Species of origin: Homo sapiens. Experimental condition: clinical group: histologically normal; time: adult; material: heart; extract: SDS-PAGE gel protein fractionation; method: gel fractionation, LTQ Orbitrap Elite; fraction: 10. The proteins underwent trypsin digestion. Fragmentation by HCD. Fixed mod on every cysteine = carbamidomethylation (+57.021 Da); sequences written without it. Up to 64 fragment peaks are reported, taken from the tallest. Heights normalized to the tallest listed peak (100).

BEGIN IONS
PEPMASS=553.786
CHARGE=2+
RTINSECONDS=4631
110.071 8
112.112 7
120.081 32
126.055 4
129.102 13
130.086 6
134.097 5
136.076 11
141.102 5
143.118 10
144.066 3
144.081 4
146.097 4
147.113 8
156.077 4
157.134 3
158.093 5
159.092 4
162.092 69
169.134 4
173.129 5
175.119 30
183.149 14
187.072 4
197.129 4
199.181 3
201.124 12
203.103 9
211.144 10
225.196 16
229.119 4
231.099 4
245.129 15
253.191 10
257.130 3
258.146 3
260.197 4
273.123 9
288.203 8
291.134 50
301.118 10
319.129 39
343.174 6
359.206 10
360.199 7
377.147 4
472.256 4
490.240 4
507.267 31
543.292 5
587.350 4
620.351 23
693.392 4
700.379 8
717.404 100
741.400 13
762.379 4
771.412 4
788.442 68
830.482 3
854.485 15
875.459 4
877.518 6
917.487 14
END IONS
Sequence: [Acetyl]-FEAPLFNAR, near certain, 99%
Molecular formula: C52H75N13O14; Calculated monoisotopic mass: 1105.5556 Da; Matched intensity: 66%; Bond coverage: 7 of 8; Protein match: NADH-ubiquinone oxidoreductase 75 kDa subunit, mitochondrial (NDUFS1, P28331); Taxon: Homo sapiens; Precursor neutral mass: 1105.557 Da; Stretches of unproven order: N7-A8
Explained peaks: 120.08 [F immonium]; 158.09 [y1-NH3]; 162.09 [a1]; 175.12 [y1]; 183.15 [int. PL-CO]; 211.14 [int. PL]; 291.13 [a2]; 301.12 [b2-H2O]; 319.13 [b2]; 343.17 [y3-NH3]; 359.21 [y6++]; 360.20 [y3]; 472.26 [int. PLFN]; 490.24 [y4-NH3]; 507.27 [y4]; 543.29 [int. PLFNA]; 620.35 [y5]; 700.38 [y6-NH3]; 717.40 [y6]; 771.41 [y7-NH3]; 788.44 [y7]; 917.49 [y8]